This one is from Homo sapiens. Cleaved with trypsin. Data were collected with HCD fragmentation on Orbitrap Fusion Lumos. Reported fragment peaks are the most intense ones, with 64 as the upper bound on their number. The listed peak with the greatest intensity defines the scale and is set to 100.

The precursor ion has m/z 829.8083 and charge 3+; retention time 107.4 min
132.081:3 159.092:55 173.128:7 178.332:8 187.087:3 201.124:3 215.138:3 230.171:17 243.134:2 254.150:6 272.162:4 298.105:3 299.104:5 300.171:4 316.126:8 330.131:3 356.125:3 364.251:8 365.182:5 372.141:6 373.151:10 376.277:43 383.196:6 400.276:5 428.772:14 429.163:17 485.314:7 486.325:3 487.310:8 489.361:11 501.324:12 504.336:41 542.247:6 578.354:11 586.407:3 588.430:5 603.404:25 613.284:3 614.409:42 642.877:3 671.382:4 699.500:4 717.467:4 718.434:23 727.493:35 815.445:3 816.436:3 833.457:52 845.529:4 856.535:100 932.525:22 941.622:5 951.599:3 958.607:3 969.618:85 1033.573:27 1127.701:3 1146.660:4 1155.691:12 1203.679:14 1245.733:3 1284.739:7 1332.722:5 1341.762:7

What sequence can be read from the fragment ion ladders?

Precursor at m/z 829.8083 and 3+, hence neutral mass 2486.403 Da.

y series, reading in from the C-terminus, initial value water plus a proton (19.018):
y1 376.277: +357.259 = K(+229.16)
y2 504.336: +128.059 = Q
y3 603.404: +99.068 = V
y4 718.434: +115.030 = D
y5 833.457: +115.023 = D
y6 932.525: +99.068 = V
y7 1033.573: +101.048 = T
y8 1146.660: +113.087 = L/I
y9 1203.679: +57.019 = G
y10 1332.722: +129.043 = E
Beyond the last y ion, up to the whole peptide (MH+): 1154.69 = an unresolved gap

The b series goes from the N-terminus, and its starting value is a proton (1.007):
b2 400.276: +399.269 = a gap (could be A + V, or G + L/I, after taking off the terminal +229.16, in either order)
b3 501.324: +101.048 = T
b4 614.409: +113.085 = L/I
b5 727.493: +113.084 = L/I
b6 856.535: +129.042 = E
b7 969.618: +113.083 = L/I
b8 1155.691: +186.073 = W
b9 1284.739: +129.048 = E
b10 1341.762: +57.023 = G

What the steps support is <399.269>TLLELWEGLTVDDVQK[TMT6plex]; they leave the rest open. L = Leu or Ile.

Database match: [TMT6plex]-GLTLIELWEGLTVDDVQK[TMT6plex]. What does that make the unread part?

[TMT6plex]-GL accounts for the 399.269 gap (calc. 399.268).
Total: 2486.404 Da calculated, 2486.403 Da from the precursor.

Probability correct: 99%
Explained peaks:
- y1 +K[TMT6plex], 376.277
- y2 +Q, 504.336
- y3 +V, 603.404
- y4 +D, 718.434
- y5 +D, 833.457
- y6 +V, 932.525
- y7 +T, 1033.573
- y8 +L, 1146.660
- y9 +G, 1203.679
- y10 +E, 1332.722
- b2 +[TMT6plex]-GL, 400.276
- b3 +T, 501.324
- b4 +L, 614.409
- b5 +I, 727.493
- b6 +E, 856.535
- b7 +L, 969.618
- b8 +W, 1155.691
- b9 +E, 1284.739
- b10 +G, 1341.762
- y2-H2O, 486.325
- y2-NH3, 487.310
- y5-H2O, 815.445
- b7-H2O, 951.599
- a5, 699.500
- a7, 941.622
- a8, 1127.701
- int(TV-CO), 173.128
- int(TV), 201.124
- int(LT), 215.138
- int(IE), 243.134
- int(GLT-H2O), 254.150
- int(GLT), 272.162
- int(LW), 300.171
- int(VDD), 330.131
- int(WEG), 373.151
- Imm-W, 159.092
- cleaved tag, 230.171